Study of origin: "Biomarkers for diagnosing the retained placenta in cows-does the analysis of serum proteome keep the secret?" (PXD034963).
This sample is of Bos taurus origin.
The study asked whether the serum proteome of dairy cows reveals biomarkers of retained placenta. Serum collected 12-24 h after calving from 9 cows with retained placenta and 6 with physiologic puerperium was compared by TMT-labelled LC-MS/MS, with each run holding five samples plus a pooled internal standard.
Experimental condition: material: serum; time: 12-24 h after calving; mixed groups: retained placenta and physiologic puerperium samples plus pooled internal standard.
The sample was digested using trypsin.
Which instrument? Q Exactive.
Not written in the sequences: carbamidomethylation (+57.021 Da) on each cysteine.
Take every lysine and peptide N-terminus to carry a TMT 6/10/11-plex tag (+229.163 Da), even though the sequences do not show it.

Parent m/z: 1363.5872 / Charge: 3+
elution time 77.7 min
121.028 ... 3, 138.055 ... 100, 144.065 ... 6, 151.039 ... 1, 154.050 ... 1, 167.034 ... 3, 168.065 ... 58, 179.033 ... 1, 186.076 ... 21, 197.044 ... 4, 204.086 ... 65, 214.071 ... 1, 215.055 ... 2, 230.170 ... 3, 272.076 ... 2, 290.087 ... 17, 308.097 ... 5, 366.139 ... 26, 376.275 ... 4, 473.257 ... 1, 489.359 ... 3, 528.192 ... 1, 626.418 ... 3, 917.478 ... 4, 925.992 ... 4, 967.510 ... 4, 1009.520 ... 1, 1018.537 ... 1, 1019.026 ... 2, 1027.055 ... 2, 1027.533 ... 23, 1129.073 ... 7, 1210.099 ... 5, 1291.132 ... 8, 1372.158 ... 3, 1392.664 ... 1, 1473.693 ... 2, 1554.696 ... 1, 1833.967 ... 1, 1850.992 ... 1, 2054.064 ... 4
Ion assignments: 376.275 -> y(1) +K | 489.359 -> y(2) +L | 626.418 -> y(3) +H | 473.257 -> b(2) +NE | 138.055 -> HexNAc fragment | 144.065 -> HexNAc fragment | 168.065 -> HexNAc-2H2O | 186.076 -> HexNAc-H2O | 204.086 -> HexNAc | 290.087 -> NeuGc-H2O | 308.097 -> NeuGc | 366.139 -> HexHexNAc | 528.192 -> Hex2HexNAc | 925.992 -> Y0++ | 1027.533 -> Y1++ | 1129.073 -> Y2++ | 1210.099 -> Y3++ | 1291.132 -> Y4++ | 1372.158 -> Y5++ | 1850.992 -> Y0 | 2054.064 -> Y1 | 230.170 -> tag ion
Suggested sequence: NENFN[Glycan:HexNAc4Hex5NeuGc2]FTEHLK selected as M+1
Conf.: 90%
Calculated mass: 4086.7351 Da
Share of listed intensity explained: 91%
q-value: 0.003
Organism: Bos taurus
Precursor neutral mass: 4087.740 Da (M+1 peak)
Residues whose order the peaks leave open: N1-E2, N3-E8